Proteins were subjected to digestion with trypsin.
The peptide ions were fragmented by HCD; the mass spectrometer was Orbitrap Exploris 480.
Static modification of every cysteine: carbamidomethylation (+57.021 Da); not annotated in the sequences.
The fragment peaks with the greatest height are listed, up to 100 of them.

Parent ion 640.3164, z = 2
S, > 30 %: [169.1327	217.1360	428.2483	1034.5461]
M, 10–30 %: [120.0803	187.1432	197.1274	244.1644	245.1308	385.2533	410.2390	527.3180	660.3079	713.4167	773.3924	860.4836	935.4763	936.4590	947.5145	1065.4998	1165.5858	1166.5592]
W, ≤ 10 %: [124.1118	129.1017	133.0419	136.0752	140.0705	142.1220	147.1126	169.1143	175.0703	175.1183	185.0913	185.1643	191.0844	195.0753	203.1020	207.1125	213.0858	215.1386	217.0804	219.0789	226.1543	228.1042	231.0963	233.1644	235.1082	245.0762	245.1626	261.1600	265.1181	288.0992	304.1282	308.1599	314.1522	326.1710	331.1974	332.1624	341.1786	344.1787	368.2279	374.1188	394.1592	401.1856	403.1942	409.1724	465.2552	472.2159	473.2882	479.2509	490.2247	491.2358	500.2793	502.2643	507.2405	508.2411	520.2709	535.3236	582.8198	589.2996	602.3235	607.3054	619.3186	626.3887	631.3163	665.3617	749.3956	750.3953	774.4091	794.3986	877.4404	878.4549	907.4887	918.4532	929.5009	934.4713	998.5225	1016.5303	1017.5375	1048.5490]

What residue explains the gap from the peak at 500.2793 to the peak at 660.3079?
The step is 160.0286; cysteine (C) with carbamidomethylation has residue mass 160.0306 and matches it.

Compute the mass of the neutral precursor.
Take the m/z, subtract 1.00728, multiply what remains by 2, and you get 1278.618 Da.

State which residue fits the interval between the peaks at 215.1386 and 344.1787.
The step is 129.0401; glutamate (E) has residue mass 129.0426 and matches it.

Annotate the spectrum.
175.1183 -> y1, 385.2533 -> y3, 500.2793 -> y4, 660.3079 -> y5, 773.3924 -> y6, 936.4590 -> y7, 1065.4998 -> y8, 1166.5592 -> y9, 215.1386 -> b2, 344.1787 -> b3, 507.2405 -> b4, 368.2279 -> y3-NH3, 918.4532 -> y7-H2O, 197.1274 -> b2-H2O, 326.1710 -> b3-H2O, 602.3235 -> b5-H2O, 187.1432 -> a2, 631.3163 -> precursor-H2O^2, 394.1592 -> internal-TEY, 133.0419 -> C(cam) immonium, 136.0752 -> Y immonium

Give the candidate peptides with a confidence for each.
ITEYLCDPLR, probability 90%

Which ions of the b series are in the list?
b2, b3 and b4.

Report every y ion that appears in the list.
y1, y3, y4, y5, y6, y7, y8 and y9.